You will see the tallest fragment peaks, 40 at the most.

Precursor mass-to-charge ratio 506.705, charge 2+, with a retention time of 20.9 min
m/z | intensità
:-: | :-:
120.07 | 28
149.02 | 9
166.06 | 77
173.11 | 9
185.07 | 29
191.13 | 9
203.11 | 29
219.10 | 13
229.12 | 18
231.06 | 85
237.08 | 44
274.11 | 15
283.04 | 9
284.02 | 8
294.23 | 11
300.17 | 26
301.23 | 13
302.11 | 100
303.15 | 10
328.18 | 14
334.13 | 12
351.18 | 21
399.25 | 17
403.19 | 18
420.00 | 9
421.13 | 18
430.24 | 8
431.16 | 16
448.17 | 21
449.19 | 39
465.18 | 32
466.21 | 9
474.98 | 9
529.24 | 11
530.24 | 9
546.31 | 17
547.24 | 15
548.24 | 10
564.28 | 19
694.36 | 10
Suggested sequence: DDAFVNNAM(ox)
Reliability: 99%
Chemical formula: C41H61N11O17S
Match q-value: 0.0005
From protein: SLH domain-containing protein (Ccel_3398, B8I1Q1)
Protein's organism: Ruminiclostridium cellulolyticum
Precursor neutral mass: 1011.395 Da
Specificity: one end was not made by the enzyme
Stretches of unproven order: none
Fragment assignments: 166.06: y1; 237.08: y2; 351.18: y3; 465.18: y4; 564.28: y5; 231.06: b2; 302.11: b3; 449.19: b4; 219.10: y2-H2O; 334.13: y3-NH3; 448.17: y4-NH3; 431.16: b4-H2O; 203.11: a2; 274.11: a3; 120.07: immonium F; 466.21: y4 13C

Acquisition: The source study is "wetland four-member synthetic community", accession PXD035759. Recorded for this sample: organism: Ruminiclostridium cellulolyticum + Desulfovibrio vulgaris + Methanospirillum hungatei + Methanosaeta concilii; strain: H10 + Hildenborough + JF-1 + GP6; material: cells (quad-culture cell pellet); medium: modified VM medium with 10 g/L cellulose. Digestion of the proteins employed trypsin. Tandem mass spectra were obtained on LTQ Orbitrap Elite by means of HCD fragmentation. Fragment masses are of low resolution, good to about 0.5 m/z.